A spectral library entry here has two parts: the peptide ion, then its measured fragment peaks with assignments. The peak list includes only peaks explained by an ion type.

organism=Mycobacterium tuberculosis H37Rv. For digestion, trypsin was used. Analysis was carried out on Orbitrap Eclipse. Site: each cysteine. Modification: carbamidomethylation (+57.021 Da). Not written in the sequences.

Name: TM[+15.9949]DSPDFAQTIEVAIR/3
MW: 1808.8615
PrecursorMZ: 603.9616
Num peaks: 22
120.081 75 immonium F
175.119 42 y(1)
213.087 10 int(PD)
249.092 11 b(2)
288.206 13 y(2)
359.241 21 y(3)
360.155 9 int(PDF)
364.118 9 b(3)
451.149 20 b(4)
456.267 11 y(8)-H2O^2
458.309 39 y(4)
587.352 100 y(5)
663.230 48 b(6)
700.435 56 y(6)
792.290 19 b(7)-H2O
801.482 84 y(7)
810.297 30 b(7)
881.340 17 b(8)
911.526 19 y(8)-H2O
912.512 17 y(8)-NH3
929.541 27 y(8)
983.555 9 y(9)-NH3
Estimated probability: 0.99

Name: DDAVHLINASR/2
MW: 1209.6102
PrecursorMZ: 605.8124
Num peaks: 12
110.071 30 immonium H
158.092 13 y(1)-NH3
175.118 66 y(1)
231.061 29 b(2)
302.099 40 b(3)
405.732 86 y(7)^2
447.231 20 y(4)
510.232 12 a(5)
538.223 25 b(5)
560.316 68 y(5)
673.399 92 y(6)
810.458 100 y(7)
Estimated probability: 0.99

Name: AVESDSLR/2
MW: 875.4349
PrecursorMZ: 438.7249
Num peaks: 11
143.118 27 a(2)
153.102 15 b(2)-H2O
158.093 13 y(1)-NH3
171.113 9 b(2)
175.119 77 y(1)
237.123 6 y(4)-NH3^2
358.210 14 y(3)-NH3
375.236 100 y(3)
577.295 13 y(5)
688.328 6 y(6)-H2O
706.338 32 y(6)
Estimated probability: 0.95

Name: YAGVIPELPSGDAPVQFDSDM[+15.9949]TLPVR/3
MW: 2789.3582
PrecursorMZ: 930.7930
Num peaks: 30
136.075 18 immonium Y
175.119 17 y(1)
292.130 21 b(3)
340.187 17 int(IPE)
341.219 12 int(AGVI)
354.214 12 y(3)-NH3
357.140 16 int(PSGD)
363.203 38 a(4)
371.241 100 y(3)
391.198 33 b(4)
428.181 15 int(PSGDA)
476.286 22 a(5)
484.324 13 y(4)
504.281 22 b(5)
585.372 11 y(5)
730.375 23 b(7)
732.406 11 y(6)
843.460 21 b(8)
847.433 13 y(7)
934.469 18 y(8)
974.464 28 y(18)^2
985.492 17 y(9)-CH4SO
1049.492 27 y(9)
1144.050 12 y(21)^2
1196.562 39 y(10)
1199.592 11 b(12)
1260.615 12 y(11)-CH4SO
1270.631 17 b(13)
1324.625 18 y(11)
1520.759 10 y(13)
Estimated probability: 0.99